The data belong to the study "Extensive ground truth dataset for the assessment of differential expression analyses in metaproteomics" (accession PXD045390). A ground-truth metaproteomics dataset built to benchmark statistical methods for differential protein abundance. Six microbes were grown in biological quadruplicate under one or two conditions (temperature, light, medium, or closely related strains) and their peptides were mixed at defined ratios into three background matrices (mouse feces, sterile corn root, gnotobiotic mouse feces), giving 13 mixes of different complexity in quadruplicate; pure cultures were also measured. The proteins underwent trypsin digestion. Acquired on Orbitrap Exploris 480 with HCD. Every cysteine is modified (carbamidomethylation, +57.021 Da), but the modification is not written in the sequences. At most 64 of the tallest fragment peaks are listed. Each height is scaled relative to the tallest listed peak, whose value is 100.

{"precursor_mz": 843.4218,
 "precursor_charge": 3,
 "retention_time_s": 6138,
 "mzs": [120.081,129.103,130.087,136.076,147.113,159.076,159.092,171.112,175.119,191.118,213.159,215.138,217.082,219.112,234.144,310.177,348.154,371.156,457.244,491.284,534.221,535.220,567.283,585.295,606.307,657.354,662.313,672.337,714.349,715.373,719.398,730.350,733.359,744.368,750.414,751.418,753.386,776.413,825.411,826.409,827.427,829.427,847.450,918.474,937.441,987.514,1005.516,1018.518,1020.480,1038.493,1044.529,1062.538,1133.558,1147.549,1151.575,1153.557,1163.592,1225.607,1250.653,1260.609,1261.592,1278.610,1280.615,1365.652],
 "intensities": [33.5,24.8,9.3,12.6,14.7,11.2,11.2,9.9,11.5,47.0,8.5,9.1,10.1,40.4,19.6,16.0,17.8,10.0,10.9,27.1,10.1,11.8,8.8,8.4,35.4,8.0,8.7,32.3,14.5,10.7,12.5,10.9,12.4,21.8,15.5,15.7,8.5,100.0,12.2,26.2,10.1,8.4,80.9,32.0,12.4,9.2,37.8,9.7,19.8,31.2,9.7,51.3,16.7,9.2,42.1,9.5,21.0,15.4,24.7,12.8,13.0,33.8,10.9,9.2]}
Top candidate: AFEADKAGFTLVDTGSAAGLDGSISK (0.99)
PTMs: none
Theoretical neutral mass: 2527.2442 Da
Intensity explained: 74%
Observed mass: 2527.244 Da
Fragment matches: y1 +K at 147.113, y2 +S at 234.144, y5 +GSI at 491.284, y6 +D at 606.307, y7 +L at 719.398, y8 +G at 776.413, y9 +A at 847.450, y10 +A at 918.474, y11 +S at 1005.516, y12 +G at 1062.538, y13 +T at 1163.592, y14 +D at 1278.610, b2 +AF at 219.112, b3 +E at 348.154, b5 +AD at 534.221, b6 +K at 662.313, b7 +A at 733.359, b9 +GF at 937.441, b10 +T at 1038.493, b11 +L at 1151.575, b12 +V at 1250.653, b13 +D at 1365.652, y1-H2O at 129.103, y1-NH3 at 130.087, y9-H2O at 829.427, y11-H2O at 987.514, y12-H2O at 1044.529, y14-H2O at 1260.609, y14-NH3 at 1261.592, b10-H2O at 1020.480, b11-H2O at 1133.558, b11-H2O^2 at 567.283, a2 at 191.118, int TG at 159.076, int GL at 171.112, int LV at 213.159, int TL at 215.138, int DT at 217.082, immonium F at 120.081